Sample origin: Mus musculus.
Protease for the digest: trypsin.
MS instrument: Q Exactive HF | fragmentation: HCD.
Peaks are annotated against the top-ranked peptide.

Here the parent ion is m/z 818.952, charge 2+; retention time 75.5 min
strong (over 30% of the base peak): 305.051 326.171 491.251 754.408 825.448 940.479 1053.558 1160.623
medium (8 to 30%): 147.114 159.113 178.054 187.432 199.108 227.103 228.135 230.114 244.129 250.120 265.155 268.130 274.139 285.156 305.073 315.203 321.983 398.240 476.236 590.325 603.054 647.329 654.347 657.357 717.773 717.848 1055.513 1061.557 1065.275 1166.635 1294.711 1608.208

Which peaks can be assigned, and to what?
147.114 [y1], 657.357 [y6], 754.408 [y7], 825.448 [y8], 940.479 [y9], 1053.558 [y10], 1166.635 [y11], 1294.711 [y12], 244.129 [b3], 159.113 [a2], 285.156 [int(GVQ)], 398.240 [int(GVQL)]

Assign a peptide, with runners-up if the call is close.
SVGVQLLDAPPGQEVK
Reliability: very strong, 99%